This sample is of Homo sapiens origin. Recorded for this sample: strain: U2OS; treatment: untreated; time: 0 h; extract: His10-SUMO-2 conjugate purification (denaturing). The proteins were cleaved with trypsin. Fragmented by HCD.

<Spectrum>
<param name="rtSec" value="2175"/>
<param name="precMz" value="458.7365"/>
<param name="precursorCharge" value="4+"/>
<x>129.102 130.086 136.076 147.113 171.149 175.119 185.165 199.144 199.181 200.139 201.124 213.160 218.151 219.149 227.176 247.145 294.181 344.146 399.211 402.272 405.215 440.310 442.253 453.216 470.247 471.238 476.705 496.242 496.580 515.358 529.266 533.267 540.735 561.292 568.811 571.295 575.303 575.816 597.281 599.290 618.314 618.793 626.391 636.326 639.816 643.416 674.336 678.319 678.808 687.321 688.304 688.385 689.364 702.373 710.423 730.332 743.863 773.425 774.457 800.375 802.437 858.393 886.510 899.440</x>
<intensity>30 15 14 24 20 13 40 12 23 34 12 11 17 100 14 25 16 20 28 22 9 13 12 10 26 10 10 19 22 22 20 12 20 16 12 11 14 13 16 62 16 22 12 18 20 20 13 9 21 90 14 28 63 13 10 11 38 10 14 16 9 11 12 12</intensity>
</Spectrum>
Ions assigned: 147.113 -> y1 +K, 294.181 -> y2 +F, 618.793 -> y9(2+), 687.321 -> y10(2+) +H, 743.863 -> y11(2+) +I, 496.242 -> y11(3+), 529.266 -> y12(3+) +V, 247.145 -> b2 +FV, 129.102 -> y1-H2O, 130.086 -> y1-NH3, 405.215 -> y3-NH3, 533.267 -> y4-NH3, 678.319 -> y10-H2O(2+), 678.808 -> y10-NH3(2+), 219.149 -> a2, 136.076 -> imm. Y, 496.580 -> y11(3+) isotope
Assignment: FVVIHDRYDHQQFK
Certainty: 90%
PTMs: none
Calculated monoisotopic mass: 1830.9166 Da
Precursor mass error: +0.2 ppm
Matched intensity: 36%
Bond coverage: 6 of 13
Organism: Homo sapiens
Neutral mass: 1830.917 Da
Residues whose order the peaks leave open: F1-V2, D6-Q12